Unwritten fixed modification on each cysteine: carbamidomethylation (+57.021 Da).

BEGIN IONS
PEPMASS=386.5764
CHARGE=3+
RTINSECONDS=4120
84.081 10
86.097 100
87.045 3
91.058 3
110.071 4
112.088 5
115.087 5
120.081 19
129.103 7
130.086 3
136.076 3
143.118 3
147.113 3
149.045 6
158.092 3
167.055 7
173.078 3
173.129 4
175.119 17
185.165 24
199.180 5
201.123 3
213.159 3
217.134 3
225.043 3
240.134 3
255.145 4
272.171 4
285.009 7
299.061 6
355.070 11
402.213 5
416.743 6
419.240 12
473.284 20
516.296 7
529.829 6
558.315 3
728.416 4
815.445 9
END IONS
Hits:
- VILSGLRPFR | very high, 99%
Molecular formula: C54H92N16O12
Monoisotopic mass: 1156.7081 Da
Explained intensity: 68%
Bond coverage: 5 of 9
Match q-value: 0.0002
Protein's organism: Homo sapiens
Neutral mass: 1156.707 Da
Order not fixed by the main ion series: S4-R7, P8-F9
Matched peaks: {"86.097": "imm L/I", "112.088": "imm R-NH3", "120.081": "imm F", "158.092": "y1-NH3", "173.129": "LS-CO internal", "175.119": "y1", "185.165": "a2", "201.123": "LS internal", "213.159": "b2", "402.213": "y3-NH3", "416.743": "y7²⁺", "419.240": "y3", "473.284": "y8²⁺", "529.829": "y9²⁺", "558.315": "y4-NH3", "728.416": "y6-NH3", "815.445": "y7-NH3"}

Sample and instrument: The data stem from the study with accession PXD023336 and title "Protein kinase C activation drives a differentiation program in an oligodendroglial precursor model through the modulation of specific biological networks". Species: Homo sapiens. Enzyme used for proteolysis: trypsin. Note that the data were acquired on Q Exactive with HCD fragmentation.